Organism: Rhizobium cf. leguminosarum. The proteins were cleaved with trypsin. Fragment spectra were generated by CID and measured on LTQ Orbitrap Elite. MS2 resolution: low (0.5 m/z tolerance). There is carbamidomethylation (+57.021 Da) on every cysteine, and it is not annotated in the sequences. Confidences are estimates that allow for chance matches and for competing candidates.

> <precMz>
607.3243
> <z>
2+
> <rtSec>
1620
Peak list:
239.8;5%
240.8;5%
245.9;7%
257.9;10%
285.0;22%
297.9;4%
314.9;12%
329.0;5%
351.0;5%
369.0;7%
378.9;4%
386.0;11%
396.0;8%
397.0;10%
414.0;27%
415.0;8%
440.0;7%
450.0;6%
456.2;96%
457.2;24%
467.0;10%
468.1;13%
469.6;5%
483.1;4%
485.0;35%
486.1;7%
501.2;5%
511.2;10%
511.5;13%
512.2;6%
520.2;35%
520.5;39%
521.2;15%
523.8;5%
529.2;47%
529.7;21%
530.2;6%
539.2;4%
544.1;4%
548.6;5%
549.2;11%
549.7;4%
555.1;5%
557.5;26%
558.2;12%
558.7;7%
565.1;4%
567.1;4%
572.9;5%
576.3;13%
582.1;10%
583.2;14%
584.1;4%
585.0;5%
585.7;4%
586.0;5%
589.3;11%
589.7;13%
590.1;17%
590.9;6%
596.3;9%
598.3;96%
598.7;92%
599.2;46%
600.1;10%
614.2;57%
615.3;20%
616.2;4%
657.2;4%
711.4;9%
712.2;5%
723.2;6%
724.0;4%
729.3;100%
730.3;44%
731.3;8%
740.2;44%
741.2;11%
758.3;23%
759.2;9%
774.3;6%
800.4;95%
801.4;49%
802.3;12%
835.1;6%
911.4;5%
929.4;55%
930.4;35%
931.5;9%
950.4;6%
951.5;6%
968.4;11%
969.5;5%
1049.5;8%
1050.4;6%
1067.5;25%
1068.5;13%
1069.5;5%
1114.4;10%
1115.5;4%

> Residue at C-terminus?
Lysine, symbol K.

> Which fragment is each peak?
285.0: b3
386.0: a4
396.0: b4-H2O
397.0: b4-NH3
414.0: b4
415.0: b4 13C
456.2: y4
467.0: b5-H2O
468.1: b5-NH3
485.0: b5
486.1: b5 13C
529.2: y10 2+
539.2: y5-H2O
557.5: y5 or y11 2+
582.1: b6-H2O
583.2: b6-NH3
584.1: b6-NH3 13C
596.3: y6-H2O
598.3: prec-H2O 2+
614.2: y6
615.3: y6 13C
657.2: b7
711.4: y7-H2O
729.3: y7
730.3: y7 13C
740.2: b8-H2O
758.3: b8
759.2: b8 13C
800.4: y8
801.4: y8 13C
911.4: y9-H2O
929.4: y9
930.4: y9 13C
950.4: b10-H2O
968.4: b10
969.5: b10 13C
1049.5: b11-H2O
1067.5: b11
1068.5: b11 13C
1114.4: y11
1115.5: y11 13C

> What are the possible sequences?
1) VGQEADGTPIVK 0.99

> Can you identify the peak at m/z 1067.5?
The peak at m/z 1067.5 is b11: the first 11 residues (VGQEADGTPIV), charge 1+.

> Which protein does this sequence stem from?
AsmA domain-containing protein (A4A59_05900, A0A154I927, Rhizobium leguminosarum), residues 71 to 82; number of other genes with the same peptide: 20.